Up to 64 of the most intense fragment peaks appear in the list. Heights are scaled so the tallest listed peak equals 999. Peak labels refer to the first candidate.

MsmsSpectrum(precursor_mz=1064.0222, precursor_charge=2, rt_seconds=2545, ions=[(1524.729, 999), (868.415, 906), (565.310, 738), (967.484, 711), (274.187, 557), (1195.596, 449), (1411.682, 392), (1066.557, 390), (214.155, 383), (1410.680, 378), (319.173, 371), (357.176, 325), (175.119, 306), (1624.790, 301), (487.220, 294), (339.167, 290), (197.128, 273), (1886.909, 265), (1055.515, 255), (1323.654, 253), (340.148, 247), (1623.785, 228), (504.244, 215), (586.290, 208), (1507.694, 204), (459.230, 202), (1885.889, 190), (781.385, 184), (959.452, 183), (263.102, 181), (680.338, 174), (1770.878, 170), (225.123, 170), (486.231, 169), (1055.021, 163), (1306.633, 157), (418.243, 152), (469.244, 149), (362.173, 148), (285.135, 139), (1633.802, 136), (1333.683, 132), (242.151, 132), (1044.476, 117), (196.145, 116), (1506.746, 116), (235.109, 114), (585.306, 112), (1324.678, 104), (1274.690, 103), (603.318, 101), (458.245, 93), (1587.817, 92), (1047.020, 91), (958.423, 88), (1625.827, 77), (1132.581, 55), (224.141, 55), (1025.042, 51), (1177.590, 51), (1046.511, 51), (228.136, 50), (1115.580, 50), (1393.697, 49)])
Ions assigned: 175.119 -> y1; 214.155 -> a2; 224.141 -> b2-18; 225.123 -> b2-17; 235.109 -> int(DF-28); 242.151 -> b2; 263.102 -> int(DF); 319.173 -> y3; 339.167 -> b3-18; 340.148 -> b3-17; 357.176 -> b3; 362.173 -> int(DFV); 418.243 -> y4; 486.231 -> b4-18; 487.220 -> b4-17; 504.244 -> b4; 565.310 -> y5; 585.306 -> b5-18; 586.290 -> b5-17; 603.318 -> b5; 680.338 -> y6; 781.385 -> y7; 868.415 -> y8; 967.484 -> y9; 1044.476 -> b9-17; 1055.021 -> precursor-18^2+; 1055.515 -> precursor-17^2+; 1066.557 -> y10; 1177.590 -> y11-18; 1195.596 -> y11; 1306.633 -> y12-17; 1323.654 -> y12; 1410.680 -> y13; 1411.682 -> y13 iso1; 1507.694 -> y14-17; 1524.729 -> y14; 1623.785 -> y15; 1624.790 -> y15 iso1; 1770.878 -> y16; 1885.889 -> y17
Rank 1: QIDFVNSQEVVSTDFVGSR, 0.99
Mods: none; Molecular formula: C92H143N25O33; Calculated monoisotopic mass: 2126.0280 Da; Intensity explained: 78%; Bond coverage: 16 of 18; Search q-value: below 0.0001; Measured neutral mass: 2126.030 Da

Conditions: Digestion was done with trypsin. MS used: Q Exactive.